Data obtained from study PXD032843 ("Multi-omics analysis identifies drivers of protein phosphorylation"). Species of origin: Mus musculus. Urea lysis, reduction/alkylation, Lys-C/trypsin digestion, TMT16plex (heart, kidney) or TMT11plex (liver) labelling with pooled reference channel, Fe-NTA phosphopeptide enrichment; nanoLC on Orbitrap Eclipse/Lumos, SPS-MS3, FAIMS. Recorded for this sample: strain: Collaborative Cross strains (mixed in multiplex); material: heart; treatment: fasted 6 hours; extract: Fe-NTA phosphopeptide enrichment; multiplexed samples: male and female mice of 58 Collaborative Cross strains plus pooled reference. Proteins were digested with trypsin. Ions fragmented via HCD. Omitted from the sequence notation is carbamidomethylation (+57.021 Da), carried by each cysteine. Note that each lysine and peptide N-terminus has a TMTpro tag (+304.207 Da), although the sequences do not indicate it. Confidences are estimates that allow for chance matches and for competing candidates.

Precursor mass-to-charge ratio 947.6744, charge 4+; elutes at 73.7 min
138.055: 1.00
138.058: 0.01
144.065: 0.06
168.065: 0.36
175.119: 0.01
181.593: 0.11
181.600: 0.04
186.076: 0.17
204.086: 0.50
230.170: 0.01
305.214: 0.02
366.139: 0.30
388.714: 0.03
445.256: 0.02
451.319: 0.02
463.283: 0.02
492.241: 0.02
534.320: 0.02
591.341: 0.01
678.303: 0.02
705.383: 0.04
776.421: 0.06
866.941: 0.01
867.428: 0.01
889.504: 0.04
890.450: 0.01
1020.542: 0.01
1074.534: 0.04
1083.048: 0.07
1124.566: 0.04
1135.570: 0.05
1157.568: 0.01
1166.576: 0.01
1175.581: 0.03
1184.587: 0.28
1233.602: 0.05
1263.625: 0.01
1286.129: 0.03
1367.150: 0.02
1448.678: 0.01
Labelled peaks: [(175.12, "y1 +R"), (463.28, "b2 +GT"), (534.32, "b3 +A"), (591.34, "b4 +G"), (705.38, "b5 +N"), (776.42, "b6 +A"), (889.50, "b7 +L"), (1020.54, "b8 +M"), (1135.57, "b9 +D"), (1263.63, "b11 +GA"), (138.06, "ox HexNAc fragment"), (144.07, "ox HexNAc fragment"), (168.07, "ox HexNAc-2H2O"), (186.08, "ox HexNAc-H2O"), (204.09, "ox HexNAc"), (366.14, "ox HexHexNAc"), (1083.05, "Y0^2"), (1184.59, "Y1^2"), (1286.13, "Y2^2"), (1367.15, "Y3^2"), (305.21, "whole tag")]
Potential peptides:
1. GTAGNALMDGASQLVGEN[Glycan:HexNAc4Hex5]R [high]
Modified residues: an N-glycan of composition HexNAc4Hex5 on N18; Calculated monoisotopic mass: 3786.6683 Da; Error: +0.0 ppm; Matched intensity: 86%; Backbone bonds with an ion: 10 of 18; Precursor neutral mass: 3786.668 Da; Order not fixed by the main ion series: G1-T2, G10-A11, S12-N18